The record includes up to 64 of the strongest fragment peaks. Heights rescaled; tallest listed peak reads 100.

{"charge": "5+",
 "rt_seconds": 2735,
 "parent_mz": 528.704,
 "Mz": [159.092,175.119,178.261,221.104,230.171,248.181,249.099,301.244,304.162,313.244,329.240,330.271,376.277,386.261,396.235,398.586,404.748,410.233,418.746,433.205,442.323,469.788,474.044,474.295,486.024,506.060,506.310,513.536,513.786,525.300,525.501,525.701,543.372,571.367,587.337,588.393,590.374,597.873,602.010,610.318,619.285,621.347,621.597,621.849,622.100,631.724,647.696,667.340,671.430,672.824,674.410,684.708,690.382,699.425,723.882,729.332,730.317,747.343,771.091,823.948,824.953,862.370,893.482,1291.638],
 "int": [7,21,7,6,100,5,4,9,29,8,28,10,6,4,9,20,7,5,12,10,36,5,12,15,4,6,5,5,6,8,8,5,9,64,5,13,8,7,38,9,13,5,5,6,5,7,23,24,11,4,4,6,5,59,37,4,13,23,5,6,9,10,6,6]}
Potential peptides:
* [TMT6plex]-VLEQHK[TMT6plex]LNK[TMT6plex]DQWEER - very strong
PTMs: a TMT 6/10/11-plex tag on the N-terminus, a TMT 6/10/11-plex tag on K6 and a TMT 6/10/11-plex tag on K9
Formula: C109[13C]12H194N29[15N]3O33
Intensity explained: 78%
Cleavages seen: 14 of 14
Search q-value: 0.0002
Protein: Moesin (Msn, A0A8C2N5H4)
Protein positions: 157-171
Taxon: Cricetulus griseus
Observed mass: 2638.484 Da
Residues whose order the peaks leave open: none
Peaks accounted for: 159.092 [Imm-W], 175.119 [y1], 230.171 [cleaved tag], 301.244 [a1], 304.162 [y2], 329.240 [b1], 398.586 [b6(3+)], 410.233 [b5-17(2+)], 418.746 [b5(2+)], 433.205 [y3], 442.323 [b2], 474.295 [b8(3+)], 525.300 [precursor-17(5+)], 525.501 [precursor-17(5+) 13C], 525.701 [precursor-17(5+) 13C2], 543.372 [a3], 571.367 [b3], 587.337 [internal NK[TMT6plex]D], 602.010 [y10(3+)], 610.318 [y7(2+)], 619.285 [y4], 631.724 [b10(3+)], 647.696 [y11(3+)], 667.340 [y8(2+)], 671.430 [a4], 674.410 [b11(3+)], 690.382 [y12(3+)], 699.425 [b4], 723.882 [y9(2+)], 729.332 [y5-18], 730.317 [y5-17], 747.343 [y5], 771.091 [y14(3+)], 862.370 [y6]

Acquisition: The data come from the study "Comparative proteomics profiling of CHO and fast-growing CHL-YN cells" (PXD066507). Species sampled: Cricetulus griseus. The protease here was trypsin. Acquired on Orbitrap Fusion Lumos with HCD.